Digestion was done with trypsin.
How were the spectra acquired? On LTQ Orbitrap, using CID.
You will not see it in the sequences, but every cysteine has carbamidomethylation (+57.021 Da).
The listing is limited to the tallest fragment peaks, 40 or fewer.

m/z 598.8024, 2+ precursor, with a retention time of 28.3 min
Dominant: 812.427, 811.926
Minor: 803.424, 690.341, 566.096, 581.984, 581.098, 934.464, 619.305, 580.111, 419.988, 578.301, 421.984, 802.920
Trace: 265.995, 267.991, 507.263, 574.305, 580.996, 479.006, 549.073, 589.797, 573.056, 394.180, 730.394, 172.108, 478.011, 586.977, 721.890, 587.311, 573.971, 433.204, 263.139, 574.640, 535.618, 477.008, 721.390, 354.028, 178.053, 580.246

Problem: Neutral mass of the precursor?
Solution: The m/z less the proton mass (1.00728), all multiplied by 2, is 1195.590 Da.

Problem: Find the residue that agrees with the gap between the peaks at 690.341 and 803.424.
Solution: Observed difference: 113.083. Matching residue: leucine or isoleucine (L/I). Residue mass: 113.084.

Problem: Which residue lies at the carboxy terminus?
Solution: R = arginine.

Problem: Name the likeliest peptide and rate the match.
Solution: VYMIASVEER
Confidence in the match: confident

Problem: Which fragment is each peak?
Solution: 263.139 [b2], 394.180 [b3], 433.204 [y3], 507.263 [b4], 578.301 [b5], 589.797 [prec-H2O++], 619.305 [y5], 690.341 [y6], 803.424 [y7], 934.464 [y8]

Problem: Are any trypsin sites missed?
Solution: Zero.

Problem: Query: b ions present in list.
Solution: b2, b3, b4 and b5.

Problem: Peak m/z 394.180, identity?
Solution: m/z 394.180 corresponds to b3, i.e. the first 3 residues (VYM), charge 1+.